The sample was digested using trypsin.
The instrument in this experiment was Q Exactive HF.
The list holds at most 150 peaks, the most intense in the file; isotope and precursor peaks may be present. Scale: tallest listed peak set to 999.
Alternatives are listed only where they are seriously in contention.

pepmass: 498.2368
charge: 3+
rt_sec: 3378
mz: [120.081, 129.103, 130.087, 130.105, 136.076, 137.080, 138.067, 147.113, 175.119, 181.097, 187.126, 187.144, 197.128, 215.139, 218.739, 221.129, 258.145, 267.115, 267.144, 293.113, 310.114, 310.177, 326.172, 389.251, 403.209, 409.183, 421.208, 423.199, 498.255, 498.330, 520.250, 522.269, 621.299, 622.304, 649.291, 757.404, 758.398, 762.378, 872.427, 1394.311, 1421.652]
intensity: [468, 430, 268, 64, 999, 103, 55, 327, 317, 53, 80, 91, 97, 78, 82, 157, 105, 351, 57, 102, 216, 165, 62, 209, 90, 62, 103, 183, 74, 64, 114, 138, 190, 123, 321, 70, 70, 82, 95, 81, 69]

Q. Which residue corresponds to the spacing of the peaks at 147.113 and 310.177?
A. Spacing 163.064 -> tyrosine (Y), residue mass 163.063.

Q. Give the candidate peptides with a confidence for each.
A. TFRDELYEEYK
Confidence: confident, 99%
Competing matches: -

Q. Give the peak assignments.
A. imm(Y) (136.076), imm(F) (120.081), y1-H2O (129.103), y1 (147.113), b5 (649.291), y1-NH3 (130.087), a5 (621.299), y2 (310.177), a2 (221.129), a5 isotope (622.304), b4 (520.250), imm(Y) isotope (137.080), y3-H2O (421.208), int(YE) (293.113), b6 (762.378), y1-H2O isotope (130.105)

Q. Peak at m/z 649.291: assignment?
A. The peak at m/z 649.291 comes from b5, that is, the first 5 residues (TFRDE), charge 1+.